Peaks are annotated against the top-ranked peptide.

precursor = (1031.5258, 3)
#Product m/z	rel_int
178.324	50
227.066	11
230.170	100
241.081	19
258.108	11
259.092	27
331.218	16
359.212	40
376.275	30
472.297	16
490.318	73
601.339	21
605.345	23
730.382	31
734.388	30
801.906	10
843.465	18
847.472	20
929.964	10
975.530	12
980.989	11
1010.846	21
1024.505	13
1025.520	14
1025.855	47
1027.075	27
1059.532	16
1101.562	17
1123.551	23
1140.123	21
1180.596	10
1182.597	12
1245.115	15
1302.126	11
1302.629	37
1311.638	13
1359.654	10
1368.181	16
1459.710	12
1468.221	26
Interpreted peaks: 376.28 is y1 | 490.32 is y2 | 359.21 is b1 | 472.30 is b2 | 601.34 is b3 | 730.38 is b4 | 843.47 is b5 | 1059.53 is b7 | 1302.13 is b22++ | 1302.63 is y22-NH3++ | 331.22 is a1 | 1025.52 is p-H2O+++ | 1025.86 is p-NH3+++ | 258.11 is EAG internal | 230.17 is intact tag
Candidate: (tmt)-ELEEISERLEEAGGATSAQIEMNK(tmt)
Assignment confidence: 0.80
Precursor neutral mass: 3091.556 Da

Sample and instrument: The sample material stems from Mus musculus. Recorded for this sample: strain: C57BL/6J; material: quadriceps muscle; extract: TiO2 phosphopeptide enrichment (acetyl-lysine flow-through); sex: female; mixed groups: young, aged, aged + Corylin, pooled reference. The protein sample was treated with trypsin for digestion. Tandem mass spectra were obtained on Orbitrap Fusion Lumos.